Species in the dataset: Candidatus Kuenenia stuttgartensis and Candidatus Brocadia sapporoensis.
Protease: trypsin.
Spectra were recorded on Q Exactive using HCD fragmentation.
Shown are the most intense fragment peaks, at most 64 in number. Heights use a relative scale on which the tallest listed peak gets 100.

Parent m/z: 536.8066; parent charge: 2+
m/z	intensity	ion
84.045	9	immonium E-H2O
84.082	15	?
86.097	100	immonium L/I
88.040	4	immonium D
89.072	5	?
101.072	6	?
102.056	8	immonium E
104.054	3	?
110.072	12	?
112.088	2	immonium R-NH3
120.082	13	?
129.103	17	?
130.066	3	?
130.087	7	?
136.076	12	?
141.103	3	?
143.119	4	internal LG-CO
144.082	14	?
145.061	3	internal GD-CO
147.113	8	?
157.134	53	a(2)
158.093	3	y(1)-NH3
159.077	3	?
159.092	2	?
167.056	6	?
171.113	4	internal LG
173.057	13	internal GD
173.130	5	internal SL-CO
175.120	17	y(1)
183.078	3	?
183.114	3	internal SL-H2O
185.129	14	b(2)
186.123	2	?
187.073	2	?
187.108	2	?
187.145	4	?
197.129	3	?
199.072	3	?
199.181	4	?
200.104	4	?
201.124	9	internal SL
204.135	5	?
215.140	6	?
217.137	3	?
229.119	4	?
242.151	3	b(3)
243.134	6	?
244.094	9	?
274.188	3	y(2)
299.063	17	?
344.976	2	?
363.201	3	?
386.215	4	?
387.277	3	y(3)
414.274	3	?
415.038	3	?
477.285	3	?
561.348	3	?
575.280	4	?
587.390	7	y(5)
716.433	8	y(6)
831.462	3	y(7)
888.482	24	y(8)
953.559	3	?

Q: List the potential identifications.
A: ALGDESLIVR
Certainty: 99%

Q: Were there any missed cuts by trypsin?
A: It has none.

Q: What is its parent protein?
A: Uncharacterized protein (glpQ_2, A0A2C9CDT9, Kuenenia stuttgartiensis), residues 341 to 350 (other genes whose proteins hold it: 1).

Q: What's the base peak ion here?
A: m/z 86.097: immonium L/I, the immonium ion of leucine or isoleucine.

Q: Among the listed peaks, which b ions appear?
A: b2 and b3.